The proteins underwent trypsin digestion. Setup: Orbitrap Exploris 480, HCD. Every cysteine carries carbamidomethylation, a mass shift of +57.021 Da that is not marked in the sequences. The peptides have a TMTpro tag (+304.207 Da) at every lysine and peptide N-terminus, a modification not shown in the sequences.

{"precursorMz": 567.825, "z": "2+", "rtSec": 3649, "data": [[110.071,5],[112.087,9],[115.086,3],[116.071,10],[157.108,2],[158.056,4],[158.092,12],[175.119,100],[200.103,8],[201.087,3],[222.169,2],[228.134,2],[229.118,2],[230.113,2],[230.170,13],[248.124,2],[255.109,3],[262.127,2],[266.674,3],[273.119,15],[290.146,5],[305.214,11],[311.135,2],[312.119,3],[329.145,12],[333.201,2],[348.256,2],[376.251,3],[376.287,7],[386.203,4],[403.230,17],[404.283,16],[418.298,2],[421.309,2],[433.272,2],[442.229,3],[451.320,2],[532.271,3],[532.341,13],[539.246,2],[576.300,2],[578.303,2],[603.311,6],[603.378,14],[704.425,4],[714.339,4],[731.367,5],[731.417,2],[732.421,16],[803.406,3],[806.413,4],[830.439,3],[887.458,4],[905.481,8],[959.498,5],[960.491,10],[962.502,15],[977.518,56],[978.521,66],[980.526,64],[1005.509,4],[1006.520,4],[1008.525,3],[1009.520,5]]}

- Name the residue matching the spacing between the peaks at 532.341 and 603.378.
  A gap of 71.037 fits alanine (A), residue mass 71.037.

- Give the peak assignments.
  y(1) +R 175.119
y(2) +D 290.146
y(3) +I 403.230
y(4) +E 532.271
y(5) +A 603.311
y(6) +Q 731.367
b(1) +V 404.283
b(2) +Q 532.341
b(3) +A 603.378
b(4) +E 732.421
y(1)-H2O 157.108
y(1)-NH3 158.092
y(2)-NH3 273.119
y(3)-NH3 386.203
y(6)-NH3 714.339
a(1) 376.287
a(4) 704.425
internal QAE-H2O 311.135
internal QAE 329.145
internal QAEI 442.229
Imm-R-NH3 112.087
intact tag 305.214

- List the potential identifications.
  VQAEIDR (near certain)